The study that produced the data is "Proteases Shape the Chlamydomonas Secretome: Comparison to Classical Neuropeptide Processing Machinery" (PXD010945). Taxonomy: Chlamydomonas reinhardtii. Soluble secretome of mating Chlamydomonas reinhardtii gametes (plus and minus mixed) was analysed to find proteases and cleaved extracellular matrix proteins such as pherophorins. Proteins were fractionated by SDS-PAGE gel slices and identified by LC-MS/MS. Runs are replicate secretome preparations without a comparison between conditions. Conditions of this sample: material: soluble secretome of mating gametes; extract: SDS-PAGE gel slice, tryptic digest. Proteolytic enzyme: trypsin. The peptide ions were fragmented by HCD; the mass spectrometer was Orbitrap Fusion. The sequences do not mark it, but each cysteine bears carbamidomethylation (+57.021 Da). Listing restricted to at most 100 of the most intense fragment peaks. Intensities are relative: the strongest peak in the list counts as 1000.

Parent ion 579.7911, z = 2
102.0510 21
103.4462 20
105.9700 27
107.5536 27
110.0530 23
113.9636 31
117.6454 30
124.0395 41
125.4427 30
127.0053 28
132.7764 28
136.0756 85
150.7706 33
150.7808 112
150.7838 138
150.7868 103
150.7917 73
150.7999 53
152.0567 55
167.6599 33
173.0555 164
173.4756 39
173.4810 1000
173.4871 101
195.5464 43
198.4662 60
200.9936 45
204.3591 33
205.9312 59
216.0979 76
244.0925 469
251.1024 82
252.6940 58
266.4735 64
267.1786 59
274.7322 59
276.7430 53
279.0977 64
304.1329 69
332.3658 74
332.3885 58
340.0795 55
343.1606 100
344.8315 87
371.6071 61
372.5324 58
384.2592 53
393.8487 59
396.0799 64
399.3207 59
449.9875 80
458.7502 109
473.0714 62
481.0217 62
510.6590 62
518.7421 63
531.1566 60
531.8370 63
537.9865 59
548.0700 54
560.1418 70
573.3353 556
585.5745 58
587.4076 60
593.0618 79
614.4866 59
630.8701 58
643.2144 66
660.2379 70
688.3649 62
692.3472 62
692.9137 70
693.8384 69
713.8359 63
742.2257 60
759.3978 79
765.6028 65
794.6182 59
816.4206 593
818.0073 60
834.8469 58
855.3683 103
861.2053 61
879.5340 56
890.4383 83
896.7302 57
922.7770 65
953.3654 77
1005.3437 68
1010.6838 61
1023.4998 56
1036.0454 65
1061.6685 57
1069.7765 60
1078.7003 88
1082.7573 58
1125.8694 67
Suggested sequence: DGAVGADPTVTR (prob. 99%)
Modifications: none | Error: -0.0 ppm | Matched intensity: 25% | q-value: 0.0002 | Stretches of unproven order: D1-G2, P8-R12
Annotated peaks: 573.3353 -> y5, 688.3649 -> y6 +D, 759.3978 -> y7 +A, 816.4206 -> y8 +G, 173.0555 -> b2 +DG, 244.0925 -> b3 +A, 343.1606 -> b4 +V, 216.0979 -> a3